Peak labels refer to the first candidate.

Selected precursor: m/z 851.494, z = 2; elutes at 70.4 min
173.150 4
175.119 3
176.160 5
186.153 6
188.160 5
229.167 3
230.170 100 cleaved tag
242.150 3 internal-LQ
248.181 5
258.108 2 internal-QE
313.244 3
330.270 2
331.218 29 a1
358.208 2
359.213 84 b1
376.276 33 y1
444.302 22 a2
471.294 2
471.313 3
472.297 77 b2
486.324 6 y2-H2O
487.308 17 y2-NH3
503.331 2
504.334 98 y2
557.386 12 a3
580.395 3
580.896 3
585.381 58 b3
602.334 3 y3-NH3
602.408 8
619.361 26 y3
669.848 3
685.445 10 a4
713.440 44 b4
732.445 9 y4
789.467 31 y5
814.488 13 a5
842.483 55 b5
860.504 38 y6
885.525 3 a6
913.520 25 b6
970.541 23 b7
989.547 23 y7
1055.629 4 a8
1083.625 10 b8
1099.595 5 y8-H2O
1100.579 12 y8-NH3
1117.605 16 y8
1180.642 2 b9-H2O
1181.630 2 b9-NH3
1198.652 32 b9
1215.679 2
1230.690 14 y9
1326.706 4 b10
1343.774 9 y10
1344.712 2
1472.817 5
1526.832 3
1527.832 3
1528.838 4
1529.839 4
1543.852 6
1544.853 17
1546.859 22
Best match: (tmt)-ELLQEAGLDQK(tmt)
Match probability: 0.99
Modifications: a TMT 6/10/11-plex tag on the N-terminus and a TMT 6/10/11-plex tag on K11
Monoisotopic mass: 1700.9714 Da
Cleavages seen: 10 of 10
Stretches of unproven order: none

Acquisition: The sample comes from Drosophila melanogaster. Sample details: run type: fraction series; strain: w1118; material: thorax (skeletal muscle), male; mixed conditions: age 1 week and 8 weeks; fraction: 13. Proteins were subjected to digestion with trypsin. Acquisition details: instrument Orbitrap Fusion, fragmentation HCD.